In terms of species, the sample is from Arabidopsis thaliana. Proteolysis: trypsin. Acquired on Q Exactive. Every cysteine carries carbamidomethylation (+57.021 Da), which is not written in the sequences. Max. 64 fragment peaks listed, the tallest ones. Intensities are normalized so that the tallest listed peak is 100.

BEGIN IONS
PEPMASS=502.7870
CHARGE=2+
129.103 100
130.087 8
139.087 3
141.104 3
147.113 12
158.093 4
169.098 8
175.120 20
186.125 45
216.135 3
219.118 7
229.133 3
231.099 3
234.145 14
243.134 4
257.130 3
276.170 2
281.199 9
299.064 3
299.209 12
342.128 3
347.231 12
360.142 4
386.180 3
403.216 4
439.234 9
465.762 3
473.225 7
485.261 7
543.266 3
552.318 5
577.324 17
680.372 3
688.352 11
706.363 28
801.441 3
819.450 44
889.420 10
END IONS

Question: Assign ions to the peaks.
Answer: 147.11 (y1), 234.15 (y2), 347.23 (y3), 577.32 (y5), 706.36 (y6), 819.45 (y7), 186.13 (b2), 299.21 (b3), 129.10 (y1-18), 130.09 (y1-17), 216.14 (y2-18), 688.35 (y6-18), 801.44 (y7-18), 465.76 (y8-17^2+), 169.10 (b2-17), 281.20 (b3-18), 231.10 (ET internal), 243.13 (IE internal), 360.14 (ETE internal), 473.23 (IETE internal)

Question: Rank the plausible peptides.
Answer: GKIETELSK, 99%

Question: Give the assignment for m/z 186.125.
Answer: The peak at m/z 186.125 belongs to b2, i.e. the first 2 residues (GK), charge 1+.

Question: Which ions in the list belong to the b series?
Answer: b2 and b3.

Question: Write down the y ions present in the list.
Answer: y1, y2, y3, y5, y6 and y7.